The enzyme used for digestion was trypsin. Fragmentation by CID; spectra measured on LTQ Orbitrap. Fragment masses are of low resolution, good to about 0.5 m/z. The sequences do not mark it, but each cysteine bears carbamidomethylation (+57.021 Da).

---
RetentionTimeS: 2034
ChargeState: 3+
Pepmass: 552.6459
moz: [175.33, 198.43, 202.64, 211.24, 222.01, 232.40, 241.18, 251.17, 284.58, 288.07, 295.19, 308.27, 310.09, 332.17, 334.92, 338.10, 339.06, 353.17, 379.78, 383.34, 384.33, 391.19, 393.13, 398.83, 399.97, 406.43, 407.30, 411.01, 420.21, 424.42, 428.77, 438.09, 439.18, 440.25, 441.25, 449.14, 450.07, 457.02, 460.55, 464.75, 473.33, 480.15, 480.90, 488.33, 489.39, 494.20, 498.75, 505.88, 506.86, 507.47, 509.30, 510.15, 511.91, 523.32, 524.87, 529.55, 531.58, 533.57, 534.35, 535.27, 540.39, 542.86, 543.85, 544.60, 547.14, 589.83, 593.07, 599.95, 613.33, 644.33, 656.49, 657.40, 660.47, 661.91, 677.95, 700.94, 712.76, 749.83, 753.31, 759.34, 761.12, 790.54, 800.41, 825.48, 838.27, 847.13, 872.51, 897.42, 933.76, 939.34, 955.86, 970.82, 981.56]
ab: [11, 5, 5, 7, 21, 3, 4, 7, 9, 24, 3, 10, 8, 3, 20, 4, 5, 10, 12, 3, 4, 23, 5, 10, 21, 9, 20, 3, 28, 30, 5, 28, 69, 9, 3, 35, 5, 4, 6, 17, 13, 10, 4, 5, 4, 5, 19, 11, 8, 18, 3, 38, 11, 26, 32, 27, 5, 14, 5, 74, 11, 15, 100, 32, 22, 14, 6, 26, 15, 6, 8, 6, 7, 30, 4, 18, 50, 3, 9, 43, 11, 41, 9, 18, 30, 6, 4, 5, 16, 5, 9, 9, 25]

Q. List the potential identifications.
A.
1. TGKIMEVPVGDALIGR: 99%

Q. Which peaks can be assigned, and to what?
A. 428.77 is b8++ | 449.14 is y9++ | 498.75 is y10++ | 599.95 is b12++ | 644.33 is y6 | 656.49 is b13++ | 660.47 is b6 | 712.76 is b14++ | 759.34 is b7 | 800.41 is y8 | 897.42 is y9

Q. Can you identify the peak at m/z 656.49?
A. mz=656.49; ion=b13++; description=the first 13 residues (TGKIMEVPVGDAL), charge 2+